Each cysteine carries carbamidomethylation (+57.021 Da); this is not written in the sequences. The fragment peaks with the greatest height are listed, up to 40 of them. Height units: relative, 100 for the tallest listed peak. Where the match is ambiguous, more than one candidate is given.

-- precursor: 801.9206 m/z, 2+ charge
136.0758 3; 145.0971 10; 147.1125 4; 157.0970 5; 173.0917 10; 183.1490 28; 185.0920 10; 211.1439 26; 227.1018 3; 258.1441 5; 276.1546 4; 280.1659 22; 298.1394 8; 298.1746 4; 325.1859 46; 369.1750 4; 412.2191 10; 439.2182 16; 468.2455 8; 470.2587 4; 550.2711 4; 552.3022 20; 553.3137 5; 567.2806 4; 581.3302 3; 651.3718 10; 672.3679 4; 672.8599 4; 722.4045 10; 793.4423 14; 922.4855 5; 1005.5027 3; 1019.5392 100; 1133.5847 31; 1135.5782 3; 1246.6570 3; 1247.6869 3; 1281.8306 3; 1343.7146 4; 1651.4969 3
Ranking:
1. TASPLNPEAAVLYEK (confident)
Intensity explained: 94%
Bond coverage: 13 of 14
From protein: AKT-interacting protein (AKTIP, Q9H8T0)
Residues: 190-204
Species: Homo sapiens
Observed mass: 1601.827 Da
Fragment matches:
  1019.5392 y9
  325.1859 internal-PLN
  1133.5847 y10
  183.1490 internal-PL-CO
  211.1439 internal-PL
  280.1659 internal-SPL-H2O
  552.3022 y4
  439.2182 y3
  793.4423 y7
  173.0917 b2
  722.4045 y6
  651.3718 y5
  185.0920 internal-SP
  412.2191 internal-SPLN
  145.0971 a2
  298.1394 internal-PEA
  468.2455 internal-PEAAV
  157.0970 internal-SP-CO
  258.1441 y2-H2O
  922.4855 y8
  147.1125 y1
  369.1750 internal-PEAA
  567.2806 b6-NH3
  298.1746 internal-SPL
  276.1546 y2
  470.2587 b5
  672.3679 y12++
  1343.7146 y12
  136.0758 imm(Y)
  581.3302 internal-PEAAVL
  227.1018 internal-PE
  1246.6570 y11

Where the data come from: Biological source: Homo sapiens. Fragmentation used: HCD.